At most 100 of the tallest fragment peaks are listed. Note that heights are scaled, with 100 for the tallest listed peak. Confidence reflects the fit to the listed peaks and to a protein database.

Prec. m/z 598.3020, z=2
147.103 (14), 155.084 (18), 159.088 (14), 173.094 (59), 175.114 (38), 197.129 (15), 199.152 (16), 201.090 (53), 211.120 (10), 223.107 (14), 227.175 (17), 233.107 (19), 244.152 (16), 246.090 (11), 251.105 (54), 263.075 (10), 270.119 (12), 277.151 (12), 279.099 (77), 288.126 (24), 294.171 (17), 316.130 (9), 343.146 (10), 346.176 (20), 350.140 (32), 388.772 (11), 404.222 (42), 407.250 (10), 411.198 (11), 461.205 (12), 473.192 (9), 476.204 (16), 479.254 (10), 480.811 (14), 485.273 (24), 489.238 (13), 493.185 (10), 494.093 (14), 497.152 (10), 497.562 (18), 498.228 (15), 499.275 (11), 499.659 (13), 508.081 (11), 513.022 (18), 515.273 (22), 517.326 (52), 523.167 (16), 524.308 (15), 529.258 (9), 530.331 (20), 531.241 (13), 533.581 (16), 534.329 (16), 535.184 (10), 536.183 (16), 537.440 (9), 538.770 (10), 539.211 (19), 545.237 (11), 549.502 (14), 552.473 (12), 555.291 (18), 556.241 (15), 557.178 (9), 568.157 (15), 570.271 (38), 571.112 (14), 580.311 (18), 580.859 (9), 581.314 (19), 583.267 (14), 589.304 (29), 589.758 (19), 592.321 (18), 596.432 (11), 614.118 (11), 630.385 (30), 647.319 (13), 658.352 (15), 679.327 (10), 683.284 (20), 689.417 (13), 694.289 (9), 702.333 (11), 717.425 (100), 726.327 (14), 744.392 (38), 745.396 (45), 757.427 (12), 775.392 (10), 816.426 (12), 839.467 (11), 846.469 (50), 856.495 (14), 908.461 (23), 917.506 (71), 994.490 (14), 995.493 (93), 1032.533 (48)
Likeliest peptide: YDAESLLTQR, 0.99
PTMs: none | Molecular formula: C51H82N14O19 | Monoisotopic mass: 1194.5881 Da | Precursor mass error: +1.2 ppm | Cleavages seen: 6 of 9 | Protein: Prohibitin (TGME49_243950, A0A125YRG3) | Precursor neutral mass: 1194.589 Da
Labelled peaks:
404.222 → y3
630.385 → y5
717.425 → y6
846.469 → y7
917.506 → y8
1032.533 → y9
279.099 → b2
350.140 → b3
251.105 → a2
589.304 → prec-18(2+)

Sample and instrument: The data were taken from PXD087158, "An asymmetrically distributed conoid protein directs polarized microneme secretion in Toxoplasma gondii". The origin of the sample is Toxoplasma gondii ME49. Proximity-labelling proteomics in Toxoplasma gondii to map protein neighbourhoods of the inner conoid. CF5-TurboID samples were compared with cytosolic TurboID controls, and N- and C-terminal ICAT TurboID fusions were compared with matching controls, with two to three biological replicates each. Biotinylated proteins enriched on streptavidin magnetic beads, separated by SDS-PAGE, in-gel reduced, alkylated and trypsin-digested; peptides analysed by LC-MS/MS on Orbitrap Astral and Orbitrap Eclipse. Experimental condition: extract: streptavidin enrichment of biotinylated proteins, in-gel tryptic digest. Enzyme used for proteolysis: trypsin.